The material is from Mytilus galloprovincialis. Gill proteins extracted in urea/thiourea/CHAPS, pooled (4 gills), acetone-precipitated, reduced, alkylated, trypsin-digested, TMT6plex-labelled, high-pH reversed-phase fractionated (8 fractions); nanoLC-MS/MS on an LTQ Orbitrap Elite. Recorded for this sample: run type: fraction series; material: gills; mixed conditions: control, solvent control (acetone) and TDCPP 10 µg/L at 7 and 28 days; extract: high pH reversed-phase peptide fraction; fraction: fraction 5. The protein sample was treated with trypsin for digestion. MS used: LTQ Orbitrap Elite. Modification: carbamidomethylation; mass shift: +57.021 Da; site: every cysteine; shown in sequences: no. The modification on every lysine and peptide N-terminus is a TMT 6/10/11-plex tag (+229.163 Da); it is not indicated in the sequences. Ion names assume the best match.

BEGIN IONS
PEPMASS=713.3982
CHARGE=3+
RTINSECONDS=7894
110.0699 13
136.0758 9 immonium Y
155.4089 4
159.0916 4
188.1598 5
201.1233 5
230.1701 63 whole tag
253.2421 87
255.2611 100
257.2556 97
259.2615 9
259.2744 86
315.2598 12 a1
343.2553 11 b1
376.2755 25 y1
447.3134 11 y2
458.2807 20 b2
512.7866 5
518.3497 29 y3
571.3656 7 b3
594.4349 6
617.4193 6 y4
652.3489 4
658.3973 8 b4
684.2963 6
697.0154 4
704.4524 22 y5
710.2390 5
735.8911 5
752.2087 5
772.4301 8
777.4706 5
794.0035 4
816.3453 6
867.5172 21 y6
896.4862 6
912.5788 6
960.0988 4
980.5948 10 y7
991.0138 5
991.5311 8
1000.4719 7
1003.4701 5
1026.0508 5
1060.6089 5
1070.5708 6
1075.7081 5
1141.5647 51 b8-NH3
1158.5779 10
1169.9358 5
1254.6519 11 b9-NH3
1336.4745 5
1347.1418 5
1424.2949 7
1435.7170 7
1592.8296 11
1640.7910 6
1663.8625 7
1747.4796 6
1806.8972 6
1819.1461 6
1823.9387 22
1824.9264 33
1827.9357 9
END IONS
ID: IDLSNRDDIYSVAAK, 99%
Molecular formula: C88[13C]8H158N22[15N]2O30
Monoisotopic mass: 2137.1785 Da
Error: -2.7 ppm
Explained intensity: 32%
Protein: All-trans-retinol dehydrogenase (NAD+) (MGAL_10B071857, A0A8B6CKL4)
Species: Mytilus galloprovincialis
Neutral mass: 2137.173 Da
Stretches of unproven order: N5-D8